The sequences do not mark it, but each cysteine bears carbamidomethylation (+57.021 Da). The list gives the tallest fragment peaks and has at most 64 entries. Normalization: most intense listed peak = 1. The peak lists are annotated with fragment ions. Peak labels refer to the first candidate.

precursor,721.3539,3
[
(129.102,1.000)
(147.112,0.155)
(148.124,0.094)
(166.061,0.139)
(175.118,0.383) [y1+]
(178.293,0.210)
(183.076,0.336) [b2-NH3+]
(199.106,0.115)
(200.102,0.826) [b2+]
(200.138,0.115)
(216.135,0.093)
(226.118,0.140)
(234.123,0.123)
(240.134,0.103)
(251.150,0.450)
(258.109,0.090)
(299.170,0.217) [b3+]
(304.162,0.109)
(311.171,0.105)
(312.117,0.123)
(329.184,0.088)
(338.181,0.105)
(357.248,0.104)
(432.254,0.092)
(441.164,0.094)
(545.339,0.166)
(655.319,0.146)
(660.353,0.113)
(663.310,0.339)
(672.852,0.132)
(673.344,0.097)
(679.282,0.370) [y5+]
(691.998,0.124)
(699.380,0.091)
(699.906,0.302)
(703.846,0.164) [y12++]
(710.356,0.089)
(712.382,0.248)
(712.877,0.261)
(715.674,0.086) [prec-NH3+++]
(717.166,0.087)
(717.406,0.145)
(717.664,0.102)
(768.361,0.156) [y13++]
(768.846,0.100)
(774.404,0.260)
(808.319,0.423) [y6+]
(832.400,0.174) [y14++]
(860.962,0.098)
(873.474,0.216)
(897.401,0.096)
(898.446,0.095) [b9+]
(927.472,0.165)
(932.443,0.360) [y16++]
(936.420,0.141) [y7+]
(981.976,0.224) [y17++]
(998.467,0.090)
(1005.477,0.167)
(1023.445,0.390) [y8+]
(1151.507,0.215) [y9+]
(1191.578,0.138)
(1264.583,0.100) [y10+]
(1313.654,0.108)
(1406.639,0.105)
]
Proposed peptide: AQVAEKEAALQSKESECQR
P(correct): 0.99
Modified residues: only the fixed ones | Error: -1.6 ppm | Share of listed intensity explained: 38% | Bonds covered: 12 of 18 | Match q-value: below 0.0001 | Protein: FYVE and coiled-coil domain-containing protein 1 (Fyco1, Q8VDC1) | Location: 657-675 | Protein's organism: Mus musculus | Measured neutral mass: 2161.040 Da | Order taken from the database: A1-Q2, A4-E5, S15-Q18

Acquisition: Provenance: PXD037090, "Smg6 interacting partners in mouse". This one is from Mus musculus. Conditions of this sample: material: chromatoid body from testis; genotype: control (Smg6 floxed, Ngn3-Cre negative); extract: DDX4 immunoprecipitation (chromatoid body isolation). The proteins were cleaved with trypsin. Spectra were recorded on LTQ Orbitrap Elite using HCD fragmentation.